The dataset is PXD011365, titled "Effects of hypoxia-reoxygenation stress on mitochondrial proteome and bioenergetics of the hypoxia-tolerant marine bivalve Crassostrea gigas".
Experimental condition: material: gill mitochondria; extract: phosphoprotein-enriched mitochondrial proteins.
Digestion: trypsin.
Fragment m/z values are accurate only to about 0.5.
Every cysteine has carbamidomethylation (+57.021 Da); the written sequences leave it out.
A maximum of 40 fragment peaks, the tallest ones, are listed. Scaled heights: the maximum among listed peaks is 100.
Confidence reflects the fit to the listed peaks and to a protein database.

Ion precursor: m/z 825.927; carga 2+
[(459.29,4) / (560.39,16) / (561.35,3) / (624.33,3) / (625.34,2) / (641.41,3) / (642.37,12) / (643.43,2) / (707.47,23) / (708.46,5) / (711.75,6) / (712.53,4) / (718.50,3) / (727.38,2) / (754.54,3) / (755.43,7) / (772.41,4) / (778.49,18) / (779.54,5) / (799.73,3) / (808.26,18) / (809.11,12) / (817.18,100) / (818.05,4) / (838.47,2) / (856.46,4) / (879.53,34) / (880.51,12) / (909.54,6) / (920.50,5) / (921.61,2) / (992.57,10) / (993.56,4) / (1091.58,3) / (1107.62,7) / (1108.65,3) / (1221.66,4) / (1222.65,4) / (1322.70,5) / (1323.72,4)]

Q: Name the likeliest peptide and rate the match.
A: QSLTNDITAFTNAVR
Confidence: secure
Other possibilities: none

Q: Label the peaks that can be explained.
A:
| m/z | ion |
|---|---|
| 459.29 | y4 |
| 560.39 | y5 |
| 561.35 | y5 13C |
| 641.41 | b6-H2O |
| 642.37 | b6-NH3 |
| 643.43 | b6-NH3 13C |
| 707.47 | y6 |
| 708.46 | y6 13C |
| 718.50 | y13++ |
| 754.54 | b7-H2O |
| 755.43 | b7-NH3 |
| 772.41 | b7 |
| 778.49 | y7 |
| 779.54 | y7 13C |
| 817.18 | precursor-H2O++ |
| 856.46 | b8-NH3 |
| 879.53 | y8 |
| 880.51 | y8 13C |
| 992.57 | y9 |
| 993.56 | y9 13C |
| 1091.58 | b10 |
| 1107.62 | y10 |
| 1108.65 | y10 13C |
| 1221.66 | y11 |
| 1222.65 | y11 13C |
| 1322.70 | y12 |
| 1323.72 | y12 13C |

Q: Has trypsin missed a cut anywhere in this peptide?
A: None were missed.

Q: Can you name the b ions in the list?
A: b7 and b10.